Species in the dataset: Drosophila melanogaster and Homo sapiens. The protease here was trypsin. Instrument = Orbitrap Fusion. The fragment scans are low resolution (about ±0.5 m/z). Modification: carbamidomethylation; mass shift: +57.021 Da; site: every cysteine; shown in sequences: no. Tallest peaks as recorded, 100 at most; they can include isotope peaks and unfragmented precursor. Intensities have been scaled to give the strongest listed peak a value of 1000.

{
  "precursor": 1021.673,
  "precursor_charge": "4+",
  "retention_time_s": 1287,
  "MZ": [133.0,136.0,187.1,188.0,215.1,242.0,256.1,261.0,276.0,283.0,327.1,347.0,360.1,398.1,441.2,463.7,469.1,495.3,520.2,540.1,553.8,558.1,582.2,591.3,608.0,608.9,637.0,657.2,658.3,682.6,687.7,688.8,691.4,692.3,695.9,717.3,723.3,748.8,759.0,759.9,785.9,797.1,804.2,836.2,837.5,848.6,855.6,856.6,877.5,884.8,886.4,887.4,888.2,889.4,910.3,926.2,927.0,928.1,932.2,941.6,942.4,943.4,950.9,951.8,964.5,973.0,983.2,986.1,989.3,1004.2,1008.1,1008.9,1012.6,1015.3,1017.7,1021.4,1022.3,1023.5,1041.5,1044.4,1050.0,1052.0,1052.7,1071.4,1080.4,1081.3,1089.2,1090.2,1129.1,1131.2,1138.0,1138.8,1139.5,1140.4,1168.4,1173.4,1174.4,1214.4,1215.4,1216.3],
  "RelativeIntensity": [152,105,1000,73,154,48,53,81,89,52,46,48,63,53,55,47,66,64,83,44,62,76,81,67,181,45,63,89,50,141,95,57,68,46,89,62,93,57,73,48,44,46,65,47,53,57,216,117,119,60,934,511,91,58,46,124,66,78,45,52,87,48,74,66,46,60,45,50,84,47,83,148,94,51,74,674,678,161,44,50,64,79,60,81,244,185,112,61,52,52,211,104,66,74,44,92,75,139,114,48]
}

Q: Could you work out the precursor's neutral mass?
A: Taking the proton mass 1.00728 off the m/z and then multiplying by 4 gives 4082.663 Da.

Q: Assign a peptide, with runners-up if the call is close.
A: TIPFSHINDDYCDCADGSDEPGTAACPQGQFHCVNK
Match probability: 99%

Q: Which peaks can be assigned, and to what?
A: 261.0 [y(2)] | 360.1 [y(3)] | 520.2 [y(4)] | 657.2 [y(5)] | 989.3 [y(8)] | 1214.4 [y(10)] | 608.0 [y(10) 2+] | 687.7 [y(11) 2+] | 886.4 [y(16) 2+] | 1008.9 [y(18) 2+] | 1052.0 [y(19) 2+] | 1080.4 [y(20) 2+] | 1138.0 [y(21) 2+] | 1173.4 [y(22) 2+] | 215.1 [b(2)] | 910.3 [b(8)] | 1140.4 [b(10)] | 441.2 [b(4)-H2O] | 187.1 [a(2)] | 723.3 [y(12) 2+ or b(12)-H2O 2+] | 136.0 [immonium Y] | 658.3 [y(5) 13C] | 1215.4 [y(10) 13C]

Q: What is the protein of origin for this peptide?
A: Glucosidase 2 subunit beta (GCS2beta, Q9VJD1, Drosophila melanogaster), residues 60 to 95.

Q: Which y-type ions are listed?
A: y2, y3, y4, y5, y8, y10, y11, y16, y18, y19, y20, y21 and y22.